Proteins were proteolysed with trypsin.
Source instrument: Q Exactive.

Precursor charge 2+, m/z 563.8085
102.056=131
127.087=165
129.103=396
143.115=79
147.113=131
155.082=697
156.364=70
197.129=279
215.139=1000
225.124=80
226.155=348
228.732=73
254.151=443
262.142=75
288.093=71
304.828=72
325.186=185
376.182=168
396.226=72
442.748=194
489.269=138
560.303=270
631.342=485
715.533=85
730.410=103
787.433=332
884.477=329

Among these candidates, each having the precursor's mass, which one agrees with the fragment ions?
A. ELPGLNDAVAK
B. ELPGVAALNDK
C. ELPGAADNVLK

B = ELPGVAALNDK. b and y ions matched in the spectrum: 5 for A, 10 for B and 5 for C.

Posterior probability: 99%
Peak labels:
- a2, 215.14
- internal PG, 155.08
- y6, 631.34
- internal PGV, 254.15
- y1-H2O, 129.10
- y8, 787.43
- y9, 884.48
- y5, 560.30
- y9^2, 442.75
- internal PGVA, 325.19
- y3, 376.18
- internal PG-CO, 127.09
- y4, 489.27
- a1, 102.06
- y1, 147.11
- y7, 730.41
- b2-H2O, 225.12
- y2, 262.14
- internal PGVAA, 396.23